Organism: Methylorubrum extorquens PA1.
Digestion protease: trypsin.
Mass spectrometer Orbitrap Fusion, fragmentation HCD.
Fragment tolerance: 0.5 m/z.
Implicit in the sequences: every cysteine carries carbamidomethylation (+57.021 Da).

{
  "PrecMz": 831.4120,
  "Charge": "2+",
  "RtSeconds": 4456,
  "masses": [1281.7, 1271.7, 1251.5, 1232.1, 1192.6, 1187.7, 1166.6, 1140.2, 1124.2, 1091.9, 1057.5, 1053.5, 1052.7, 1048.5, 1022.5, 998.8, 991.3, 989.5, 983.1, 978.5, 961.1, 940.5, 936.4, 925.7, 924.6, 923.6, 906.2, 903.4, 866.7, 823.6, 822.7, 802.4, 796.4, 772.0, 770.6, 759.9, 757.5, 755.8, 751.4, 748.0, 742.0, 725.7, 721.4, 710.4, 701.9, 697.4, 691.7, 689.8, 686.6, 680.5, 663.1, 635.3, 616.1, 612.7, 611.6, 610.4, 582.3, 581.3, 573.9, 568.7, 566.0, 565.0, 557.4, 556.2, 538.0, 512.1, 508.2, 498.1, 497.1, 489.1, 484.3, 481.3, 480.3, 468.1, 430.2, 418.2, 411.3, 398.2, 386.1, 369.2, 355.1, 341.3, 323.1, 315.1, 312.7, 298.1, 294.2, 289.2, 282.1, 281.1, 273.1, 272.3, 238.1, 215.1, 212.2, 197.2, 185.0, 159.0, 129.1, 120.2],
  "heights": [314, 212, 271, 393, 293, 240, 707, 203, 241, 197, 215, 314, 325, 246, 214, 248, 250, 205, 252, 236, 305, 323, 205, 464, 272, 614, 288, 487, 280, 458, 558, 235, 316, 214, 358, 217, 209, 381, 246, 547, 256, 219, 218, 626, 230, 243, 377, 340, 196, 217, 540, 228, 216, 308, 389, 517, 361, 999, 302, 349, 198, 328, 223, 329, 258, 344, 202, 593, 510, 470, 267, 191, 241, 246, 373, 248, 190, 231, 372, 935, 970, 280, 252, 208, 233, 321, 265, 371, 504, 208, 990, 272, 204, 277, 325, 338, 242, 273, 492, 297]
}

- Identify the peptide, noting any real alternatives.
  (pyro)-QLSGQIETLQYENR
Posterior probability: 99%

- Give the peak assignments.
  a_2 (197.2), y_2-NH3 (272.3), y_2 (289.2), b_3-H2O (294.2), a_4 (341.3), b_4 (369.2), y_3 (418.2), b_5-NH3 (480.3), b_5 (497.1), y_4 (581.3), y_4 M+1 (582.3), b_6 (610.4), b_7-H2O (721.4), prec-H2O++ (822.7), y_7 (923.6), y_7 M+1 (924.6), y_8 (1052.7)

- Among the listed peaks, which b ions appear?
  b4, b5 and b6.